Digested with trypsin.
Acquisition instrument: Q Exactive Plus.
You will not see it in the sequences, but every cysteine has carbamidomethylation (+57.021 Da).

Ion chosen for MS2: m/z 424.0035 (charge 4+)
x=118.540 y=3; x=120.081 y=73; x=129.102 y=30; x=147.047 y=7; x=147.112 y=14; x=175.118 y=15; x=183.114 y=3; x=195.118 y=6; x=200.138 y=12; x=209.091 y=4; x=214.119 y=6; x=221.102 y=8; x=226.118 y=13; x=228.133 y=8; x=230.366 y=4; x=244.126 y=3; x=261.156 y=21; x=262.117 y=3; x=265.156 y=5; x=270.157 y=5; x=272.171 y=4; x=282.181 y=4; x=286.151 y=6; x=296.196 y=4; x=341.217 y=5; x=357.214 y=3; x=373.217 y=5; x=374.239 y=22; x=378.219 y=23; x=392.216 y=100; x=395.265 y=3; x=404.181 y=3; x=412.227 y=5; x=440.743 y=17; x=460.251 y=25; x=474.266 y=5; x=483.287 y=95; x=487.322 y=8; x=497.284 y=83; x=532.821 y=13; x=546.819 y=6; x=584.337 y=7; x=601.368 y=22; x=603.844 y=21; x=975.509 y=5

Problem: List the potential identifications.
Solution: REPRPFPIVNILNK
Confidence: 99%

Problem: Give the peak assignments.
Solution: 147.11 y_1, 261.16 y_2, 374.24 y_3, 487.32 y_4, 601.37 y_5, 286.15 b_2, 270.16 b_4++, 392.22 b_6++, 440.74 b_7++, 497.28 b_8++, 546.82 b_9++, 603.84 b_10++, 129.10 y_1-H2O, 244.13 y_2-NH3, 357.21 y_3-NH3, 584.34 y_5-NH3, 200.14 int. NI-CO, 214.12 int. VN, 228.13 int. NI, 341.22 int. NIL, 120.08 F immonium

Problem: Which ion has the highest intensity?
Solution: The signal at m/z 392.216 is annotated b_6++: the first 6 residues (REPRPF), charge 2+.